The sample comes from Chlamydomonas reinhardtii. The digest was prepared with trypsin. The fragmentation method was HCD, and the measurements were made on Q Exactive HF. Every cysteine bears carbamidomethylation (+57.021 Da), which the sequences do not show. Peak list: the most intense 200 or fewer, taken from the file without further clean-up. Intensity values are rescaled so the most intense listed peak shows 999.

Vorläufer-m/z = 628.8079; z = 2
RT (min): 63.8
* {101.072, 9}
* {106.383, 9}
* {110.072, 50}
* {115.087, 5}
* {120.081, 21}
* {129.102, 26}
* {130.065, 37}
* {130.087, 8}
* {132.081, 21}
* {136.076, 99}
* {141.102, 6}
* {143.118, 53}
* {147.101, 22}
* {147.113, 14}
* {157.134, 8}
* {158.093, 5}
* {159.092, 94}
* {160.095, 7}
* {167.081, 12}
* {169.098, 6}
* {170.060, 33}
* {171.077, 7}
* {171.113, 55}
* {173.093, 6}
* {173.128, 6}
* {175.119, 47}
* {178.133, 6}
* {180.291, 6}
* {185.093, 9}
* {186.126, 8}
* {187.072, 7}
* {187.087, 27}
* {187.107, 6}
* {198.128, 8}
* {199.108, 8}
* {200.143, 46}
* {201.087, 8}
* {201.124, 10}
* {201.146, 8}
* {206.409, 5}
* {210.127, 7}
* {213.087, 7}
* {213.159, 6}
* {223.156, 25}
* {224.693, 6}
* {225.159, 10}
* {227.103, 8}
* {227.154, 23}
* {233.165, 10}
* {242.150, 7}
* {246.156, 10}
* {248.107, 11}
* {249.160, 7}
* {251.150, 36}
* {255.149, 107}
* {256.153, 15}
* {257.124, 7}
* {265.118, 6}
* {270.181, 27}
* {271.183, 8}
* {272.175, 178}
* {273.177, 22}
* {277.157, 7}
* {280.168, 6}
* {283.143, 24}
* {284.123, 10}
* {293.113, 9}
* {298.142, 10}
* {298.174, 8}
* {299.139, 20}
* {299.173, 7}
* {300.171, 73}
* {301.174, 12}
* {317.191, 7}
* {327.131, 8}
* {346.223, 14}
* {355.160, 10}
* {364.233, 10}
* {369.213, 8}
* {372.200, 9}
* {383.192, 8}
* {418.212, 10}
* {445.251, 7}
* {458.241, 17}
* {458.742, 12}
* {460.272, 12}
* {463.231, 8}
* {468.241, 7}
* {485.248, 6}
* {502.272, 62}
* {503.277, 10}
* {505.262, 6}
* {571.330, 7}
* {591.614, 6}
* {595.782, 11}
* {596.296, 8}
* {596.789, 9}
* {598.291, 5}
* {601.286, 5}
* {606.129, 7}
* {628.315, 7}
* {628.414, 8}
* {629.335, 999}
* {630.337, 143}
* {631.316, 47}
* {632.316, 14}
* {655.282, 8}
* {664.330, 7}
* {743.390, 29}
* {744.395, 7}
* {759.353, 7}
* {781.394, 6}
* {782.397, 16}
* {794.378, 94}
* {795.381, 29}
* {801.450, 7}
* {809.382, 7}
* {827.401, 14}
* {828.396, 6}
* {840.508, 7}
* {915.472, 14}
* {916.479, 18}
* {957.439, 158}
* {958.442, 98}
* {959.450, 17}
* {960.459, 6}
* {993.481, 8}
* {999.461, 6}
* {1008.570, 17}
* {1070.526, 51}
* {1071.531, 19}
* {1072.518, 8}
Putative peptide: WLYYEGQAAR (near certain)
PTMs: none; Formula: C59H81N15O16; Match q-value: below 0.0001
Fragment annotation:
101.072,imm. Q
136.076,imm. Y
158.093,y1-NH3
159.092,imm. W
160.095,imm. W+i
175.119,y1
187.072,internal EG
246.156,y2
249.160,internal LY-CO
257.124,internal GQA
265.118,internal YE-CO
272.175,a2
273.177,a2+i
277.157,internal LY
293.113,internal YE
299.139,internal YY-CO
300.171,b2
301.174,b2+i
317.191,y3
327.131,internal YY
445.251,y4
463.231,b3
485.248,y5-NH3
502.272,y5
503.277,y5+i
631.316,y6
632.316,y6+i
794.378,y7
795.381,y7+i
957.439,y8
958.442,y8+i
959.450,y8+2i
960.459,y8+3i
1070.526,y9
1071.531,y9+i